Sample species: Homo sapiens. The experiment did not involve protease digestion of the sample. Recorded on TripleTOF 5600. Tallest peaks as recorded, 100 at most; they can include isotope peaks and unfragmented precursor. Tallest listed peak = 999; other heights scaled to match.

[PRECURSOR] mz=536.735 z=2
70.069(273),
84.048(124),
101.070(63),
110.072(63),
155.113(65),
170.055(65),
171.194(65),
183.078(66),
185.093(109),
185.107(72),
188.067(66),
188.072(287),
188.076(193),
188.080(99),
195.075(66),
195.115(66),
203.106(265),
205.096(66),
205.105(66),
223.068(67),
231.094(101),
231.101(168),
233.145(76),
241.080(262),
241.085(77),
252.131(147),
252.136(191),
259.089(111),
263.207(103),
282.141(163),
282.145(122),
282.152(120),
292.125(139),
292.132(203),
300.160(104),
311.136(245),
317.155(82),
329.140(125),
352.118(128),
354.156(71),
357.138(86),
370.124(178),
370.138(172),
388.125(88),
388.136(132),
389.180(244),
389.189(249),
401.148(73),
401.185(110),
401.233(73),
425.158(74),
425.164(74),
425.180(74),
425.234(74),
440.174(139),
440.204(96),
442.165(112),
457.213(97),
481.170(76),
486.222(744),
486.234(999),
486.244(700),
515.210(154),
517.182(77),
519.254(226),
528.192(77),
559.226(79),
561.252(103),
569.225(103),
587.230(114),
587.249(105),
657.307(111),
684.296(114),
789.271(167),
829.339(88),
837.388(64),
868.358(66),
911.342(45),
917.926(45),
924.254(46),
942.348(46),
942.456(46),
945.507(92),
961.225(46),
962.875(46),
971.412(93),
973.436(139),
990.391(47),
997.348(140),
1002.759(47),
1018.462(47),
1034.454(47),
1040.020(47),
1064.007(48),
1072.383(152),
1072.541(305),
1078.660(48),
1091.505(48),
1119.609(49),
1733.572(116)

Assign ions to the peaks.
205.096 = y1, 292.132 = y2, 389.180 = y3, 486.234 = y4, 259.089 = b2, 388.136 = b3, 587.230 = b5, 684.296 = b6, 868.358 = b8, 241.080 = b2-H2O, 370.124 = b3-H2O, 569.225 = b5-H2O, 231.101 = a2, 282.145 = PPS internal, 101.070 = imm. Q

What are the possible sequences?
1. EEEAQPPSW [confident]